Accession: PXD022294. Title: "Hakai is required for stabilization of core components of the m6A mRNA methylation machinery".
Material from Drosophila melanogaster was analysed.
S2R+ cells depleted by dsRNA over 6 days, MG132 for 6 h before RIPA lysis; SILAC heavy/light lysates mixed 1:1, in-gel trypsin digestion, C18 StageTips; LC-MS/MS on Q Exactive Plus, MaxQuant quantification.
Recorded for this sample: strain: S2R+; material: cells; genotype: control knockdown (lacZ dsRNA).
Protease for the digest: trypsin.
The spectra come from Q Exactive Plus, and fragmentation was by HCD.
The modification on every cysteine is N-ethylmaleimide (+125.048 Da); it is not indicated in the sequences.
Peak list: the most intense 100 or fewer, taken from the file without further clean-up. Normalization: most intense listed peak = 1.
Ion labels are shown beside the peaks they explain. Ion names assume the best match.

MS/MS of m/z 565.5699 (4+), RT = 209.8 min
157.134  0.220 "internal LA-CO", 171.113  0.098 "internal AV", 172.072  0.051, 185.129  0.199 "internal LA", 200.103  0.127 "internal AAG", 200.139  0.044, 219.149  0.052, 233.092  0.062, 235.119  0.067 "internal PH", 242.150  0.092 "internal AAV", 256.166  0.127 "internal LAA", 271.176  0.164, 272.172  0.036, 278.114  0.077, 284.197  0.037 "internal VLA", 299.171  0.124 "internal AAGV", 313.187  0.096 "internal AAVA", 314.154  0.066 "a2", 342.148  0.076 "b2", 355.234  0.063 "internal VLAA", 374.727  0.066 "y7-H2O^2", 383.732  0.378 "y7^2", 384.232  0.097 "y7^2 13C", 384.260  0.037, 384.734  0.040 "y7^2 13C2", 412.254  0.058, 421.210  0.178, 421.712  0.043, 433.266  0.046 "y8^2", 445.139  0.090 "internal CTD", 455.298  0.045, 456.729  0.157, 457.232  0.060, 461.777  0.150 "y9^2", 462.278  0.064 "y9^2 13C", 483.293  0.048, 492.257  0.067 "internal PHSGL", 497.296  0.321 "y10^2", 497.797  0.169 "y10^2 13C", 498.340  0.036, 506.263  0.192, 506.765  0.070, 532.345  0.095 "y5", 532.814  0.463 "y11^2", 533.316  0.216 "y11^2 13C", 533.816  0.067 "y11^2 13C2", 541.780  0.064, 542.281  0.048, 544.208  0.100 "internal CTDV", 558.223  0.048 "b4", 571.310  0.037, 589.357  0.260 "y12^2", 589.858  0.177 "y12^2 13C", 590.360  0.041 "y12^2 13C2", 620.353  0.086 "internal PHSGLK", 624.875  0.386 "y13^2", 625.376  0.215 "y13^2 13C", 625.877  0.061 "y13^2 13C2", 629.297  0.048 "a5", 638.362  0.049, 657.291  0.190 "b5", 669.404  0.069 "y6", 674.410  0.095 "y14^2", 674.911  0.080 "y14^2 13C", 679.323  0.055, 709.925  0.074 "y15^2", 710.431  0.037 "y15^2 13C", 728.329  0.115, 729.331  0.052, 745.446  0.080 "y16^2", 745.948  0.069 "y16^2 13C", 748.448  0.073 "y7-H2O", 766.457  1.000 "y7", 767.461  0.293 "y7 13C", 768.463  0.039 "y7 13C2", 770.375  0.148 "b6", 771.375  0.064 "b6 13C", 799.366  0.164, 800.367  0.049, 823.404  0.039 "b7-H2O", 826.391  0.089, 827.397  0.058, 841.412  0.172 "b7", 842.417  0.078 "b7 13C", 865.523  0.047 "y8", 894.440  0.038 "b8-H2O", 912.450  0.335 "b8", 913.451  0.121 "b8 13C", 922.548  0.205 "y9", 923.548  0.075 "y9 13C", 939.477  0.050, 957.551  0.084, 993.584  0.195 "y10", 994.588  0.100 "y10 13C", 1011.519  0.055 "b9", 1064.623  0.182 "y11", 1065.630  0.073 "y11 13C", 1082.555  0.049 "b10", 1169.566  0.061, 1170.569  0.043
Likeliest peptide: ICTDVLAAVALAAGVPHSGLKK
Certainty: confident
Formula: C101H171N27O29S
Error: +2.1 ppm
Bonds covered: 15 of 21
Protein's organism: Drosophila melanogaster
Observed mass: 2258.250 Da
Residues the ladder does not order: I1-C2, T3-D4, S18-K22